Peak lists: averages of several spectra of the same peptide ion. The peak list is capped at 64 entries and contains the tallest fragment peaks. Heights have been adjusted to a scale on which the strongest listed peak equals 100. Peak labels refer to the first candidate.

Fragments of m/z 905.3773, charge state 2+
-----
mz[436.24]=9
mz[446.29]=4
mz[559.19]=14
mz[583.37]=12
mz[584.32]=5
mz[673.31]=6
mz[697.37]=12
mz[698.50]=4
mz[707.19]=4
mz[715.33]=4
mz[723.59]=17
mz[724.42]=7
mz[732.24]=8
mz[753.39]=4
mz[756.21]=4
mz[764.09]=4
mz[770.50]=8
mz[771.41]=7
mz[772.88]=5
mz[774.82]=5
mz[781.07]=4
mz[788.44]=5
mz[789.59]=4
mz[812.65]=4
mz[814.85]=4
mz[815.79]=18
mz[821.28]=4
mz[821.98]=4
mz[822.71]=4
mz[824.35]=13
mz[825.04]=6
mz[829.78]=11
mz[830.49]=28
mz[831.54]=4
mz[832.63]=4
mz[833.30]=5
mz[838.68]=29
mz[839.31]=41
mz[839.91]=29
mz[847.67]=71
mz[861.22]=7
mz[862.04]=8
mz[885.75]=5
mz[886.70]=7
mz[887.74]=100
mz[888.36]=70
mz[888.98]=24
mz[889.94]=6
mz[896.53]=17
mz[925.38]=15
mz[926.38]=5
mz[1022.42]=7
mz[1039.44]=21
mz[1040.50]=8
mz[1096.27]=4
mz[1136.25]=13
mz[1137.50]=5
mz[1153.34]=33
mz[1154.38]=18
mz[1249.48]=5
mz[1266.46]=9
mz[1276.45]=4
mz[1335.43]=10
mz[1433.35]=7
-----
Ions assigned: y4 at 436.24, b4-H3PO4 at 446.29, b5-H3PO4 at 559.19, y5 at 583.37, y5 M+1 at 584.32, b6-H3PO4 at 673.31, y6 at 697.37, y6 M+1 at 698.50, b6-H2O at 753.39, precursor-H2O²⁺ at 896.53, y8 at 925.38, y8 M+1 at 926.38, y9-NH3 at 1022.42, y9 at 1039.44, y9 M+1 at 1040.50, b9-NH3 at 1096.27, y10 at 1153.34, y10 M+1 at 1154.38, y11-NH3 at 1249.48, y11 at 1266.46, b11-H3PO4 at 1276.45, y12-H3PO4 at 1335.43
Proposed peptide: FTQS(ph)LNNNNNM(ox)STTK 0.95
Molecular formula: C69H113N22O31PS
Share of listed intensity explained: 27%
Stretches of unproven order: F1-S4, S12-K15

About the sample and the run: The sample was prepared from Plasmodium falciparum. The fragmentation method was CID. Fragments were measured at unit resolution, so match them within 0.5 m/z.